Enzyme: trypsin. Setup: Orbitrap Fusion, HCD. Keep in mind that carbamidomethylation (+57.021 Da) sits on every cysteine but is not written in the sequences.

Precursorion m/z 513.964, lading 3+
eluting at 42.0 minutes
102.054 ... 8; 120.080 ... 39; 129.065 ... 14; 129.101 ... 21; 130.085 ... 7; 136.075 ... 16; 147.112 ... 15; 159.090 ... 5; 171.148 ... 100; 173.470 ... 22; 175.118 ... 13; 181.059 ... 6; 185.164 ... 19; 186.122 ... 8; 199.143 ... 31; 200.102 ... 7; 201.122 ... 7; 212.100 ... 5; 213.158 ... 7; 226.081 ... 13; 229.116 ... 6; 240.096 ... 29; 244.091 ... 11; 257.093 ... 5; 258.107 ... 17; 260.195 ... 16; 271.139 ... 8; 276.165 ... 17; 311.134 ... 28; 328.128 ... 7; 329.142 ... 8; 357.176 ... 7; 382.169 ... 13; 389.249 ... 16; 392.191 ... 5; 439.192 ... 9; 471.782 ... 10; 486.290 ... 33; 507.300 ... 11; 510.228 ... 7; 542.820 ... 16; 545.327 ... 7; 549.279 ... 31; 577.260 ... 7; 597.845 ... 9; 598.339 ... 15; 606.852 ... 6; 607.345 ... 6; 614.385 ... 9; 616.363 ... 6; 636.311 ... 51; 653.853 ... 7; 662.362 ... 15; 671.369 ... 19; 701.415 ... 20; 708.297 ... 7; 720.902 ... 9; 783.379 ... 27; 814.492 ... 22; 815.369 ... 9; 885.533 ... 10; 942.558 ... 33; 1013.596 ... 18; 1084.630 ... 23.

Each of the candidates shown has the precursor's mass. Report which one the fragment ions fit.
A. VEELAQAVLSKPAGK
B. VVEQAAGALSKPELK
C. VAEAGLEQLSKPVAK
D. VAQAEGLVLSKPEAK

B

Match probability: 0.99
Peaks accounted for: 102.054: imm. E | 129.065: int. AG | 129.101: y1-H2O | 130.085: y1-NH3 | 147.112: y1 | 171.148: a2 | 199.143: b2 | 200.102: int. QA | 201.122: int. LS | 229.116: int. VE | 240.096: int. EQ-H2O | 258.107: int. EQ | 260.195: y2 | 271.139: int. QAA | 311.134: int. EQA-H2O | 329.142: int. EQA | 357.176: int. VEQ | 471.782: y9++ | 486.290: y4 | 507.300: y10++ | 542.820: y11++ | 597.845: y12-H2O++ | 598.339: y12-NH3++ | 606.852: y12++ | 614.385: y5 | 662.362: y13-H2O++ | 671.369: y13++ | 701.415: y6 | 720.902: y14++ | 814.492: y7 | 885.533: y8 | 942.558: y9 | 1013.596: y10 | 1084.630: y11
Likely co-fragmented peptide: ENFSCLTR (2+, m/z 513.74): 175.118: y1 | 244.091: b2 | 276.165: y2 | 389.249: y3 | 549.279: y4 | 636.311: y5 | 783.379: y6